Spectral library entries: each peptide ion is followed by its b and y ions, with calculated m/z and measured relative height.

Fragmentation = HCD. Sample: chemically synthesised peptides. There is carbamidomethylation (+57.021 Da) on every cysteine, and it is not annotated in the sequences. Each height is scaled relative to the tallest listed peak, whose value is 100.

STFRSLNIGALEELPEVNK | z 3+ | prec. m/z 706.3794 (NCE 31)
[
147.113:13 [y1];
261.156:23 [y2];
293.663:11 [y5^2+];
360.224:15 [y3];
403.711:4 [b7^2+];
460.253:6 [b8^2+];
488.764:15 [b9^2+];
489.267:11 [y4];
492.257:3 [b4];
524.283:21 [b10^2+];
535.790:3 [y9^2+];
579.289:3 [b5];
580.825:7 [b11^2+];
586.320:100 [y5];
645.346:6 [b12^2+];
692.373:9 [b6];
699.404:28 [y6];
806.416:30 [b7];
828.446:34 [y7];
879.457:4 [b16^2+];
891.491:9 [y16^2+];
919.500:12 [b8];
957.489:38 [y8];
976.521:12 [b9];
1015.549:3 [y18^2+];
1047.558:51 [b10];
1070.573:11 [y9];
1141.610:3 [y10];
1160.642:9 [b11];
1198.631:5 [y11];
1418.727:4 [b13]
]

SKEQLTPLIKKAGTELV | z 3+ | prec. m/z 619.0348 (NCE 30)
[
118.086:50 [y1];
216.134:80 [b2];
231.170:51 [y2];
293.663:2 [b5^2+];
344.187:29 [b6^2+];
345.177:32 [b3];
392.714:20 [b7^2+];
423.258:7 [y8^2+];
449.256:6 [b8^2+];
473.235:17 [b4];
479.800:5 [y9^2+];
518.282:3 [y5];
584.869:43 [y11^2+];
586.320:38 [b5];
633.893:4 [b11^2+];
635.392:22 [y12^2+];
687.367:60 [b6];
691.935:18 [y13^2+];
697.922:8 [b13^2+];
717.414:21 [y7];
748.446:25 [b14^2+];
755.964:29 [y14^2+];
812.967:66 [b15^2+];
820.485:100 [y15^2+];
845.509:29 [y8];
869.509:32 [b16^2+];
897.504:31 [b8];
958.593:19 [y9];
1010.588:8 [b9];
1168.730:26 [y11];
1269.778:5 [y12]
]

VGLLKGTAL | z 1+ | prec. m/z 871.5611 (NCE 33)
[
270.181:100 [b3];
383.265:17 [b4];
489.303:61 [y5];
511.360:8 [b5];
568.382:19 [b6];
602.387:9 [y6];
669.429:11 [b7];
740.466:18 [b8]
]

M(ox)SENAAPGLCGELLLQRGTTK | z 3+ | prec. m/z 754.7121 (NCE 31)
[
147.113:3 [y1];
235.075:16 [b2];
248.160:3 [y2];
349.208:1 [y3];
364.117:8 [b3];
406.230:2 [y4];
458.782:1 [y8^2+];
478.160:4 [b4];
515.324:1 [y9^2+];
549.197:8 [b5];
562.331:3 [y5];
608.356:1 [y11^2+];
620.234:3 [b6];
688.372:6 [y12^2+];
690.389:7 [y6];
744.914:2 [y13^2+];
773.424:6 [y14^2+];
803.473:10 [y7];
821.951:100 [y15^2+];
857.469:25 [y16^2+];
892.988:8 [y17^2+];
916.557:8 [y8];
950.009:5 [y18^2+];
1014.531:4 [y19^2+];
1029.641:6 [y9];
1058.047:3 [y20^2+];
1158.684:2 [y10];
1215.706:8 [y11];
1375.736:8 [y12];
1488.820:1 [y13];
1545.842:2 [y14];
1642.895:7 [y15]
]

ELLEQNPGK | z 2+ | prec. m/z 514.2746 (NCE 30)
[
147.113:18 [y1];
204.134:7 [y2];
243.134:100 [b2];
301.187:59 [y3];
336.669:1 [y6^2+];
356.218:15 [b3];
393.211:7 [y7^2+];
415.230:20 [y4];
543.289:32 [y5];
672.331:58 [y6];
785.415:51 [y7]
]

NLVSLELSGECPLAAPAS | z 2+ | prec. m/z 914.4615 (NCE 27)
[
177.087:2 [y2];
228.134:8 [b2];
274.140:100 [y3];
327.203:8 [b3];
345.177:24 [y4];
414.235:2 [b4];
527.319:2 [b5];
626.351:6 [y7];
656.361:7 [b6];
769.445:5 [b7];
856.477:5 [b8];
1042.542:5 [b10];
1202.572:10 [b11];
1412.709:4 [b13];
1483.746:5 [b14];
1554.783:7 [b15]
]

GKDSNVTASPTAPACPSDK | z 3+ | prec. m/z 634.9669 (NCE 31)
[
147.113:4 [y1];
186.124:6 [b2];
262.140:2 [y2];
301.151:3 [b3];
349.172:2 [y3];
351.674:3 [b7^2+];
387.193:2 [b8^2+];
387.676:59 [y7^2+];
388.183:22 [b4];
423.195:8 [y8^2+];
430.709:3 [b9^2+];
446.225:34 [y4];
479.235:2 [b10^2+];
502.226:3 [b5];
522.245:19 [y10^2+];
529.759:2 [b11^2+];
565.278:2 [b12^2+];
565.761:2 [y11^2+];
601.294:9 [b6];
606.255:16 [y5];
677.292:13 [y6];
702.342:5 [b7];
729.338:1 [b15^2+];
773.379:13 [b8];
774.345:100 [y7];
845.382:20 [y8];
860.411:19 [b9];
946.430:10 [y9];
1043.483:11 [y10];
1058.511:3 [b11];
1129.548:6 [b12];
1130.515:4 [y11];
1201.552:1 [y12]
]

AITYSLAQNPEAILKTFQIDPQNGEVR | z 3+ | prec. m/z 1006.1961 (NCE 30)
[
175.119:7 [y1];
185.128:15 [b2];
274.187:6 [y2];
286.176:16 [b3];
351.680:1 [y6^2+];
400.206:5 [y7^2+];
403.230:4 [y3];
449.239:1 [b4];
460.251:2 [y4];
514.262:1 [y9^2+];
536.271:8 [b5];
574.294:3 [y5];
649.356:3 [b6];
720.393:3 [b7];
766.397:6 [y13^2+];
799.406:100 [y7];
822.939:5 [y14^2+];
848.451:2 [b8];
879.481:1 [y15^2+];
914.433:16 [y8];
914.999:4 [y16^2+];
962.494:1 [b9];
1027.517:13 [y9];
1028.047:32 [y18^2+];
1085.069:11 [y19^2+];
1149.098:13 [y20^2+];
1155.575:11 [y10];
1184.616:23 [y21^2+];
1241.158:9 [y22^2+];
1284.674:15 [y23^2+];
1302.644:9 [y11];
1366.206:4 [y24^2+];
1403.691:16 [y12];
1416.730:4 [y25^2+];
1531.786:5 [y13];
1644.870:4 [y14]
]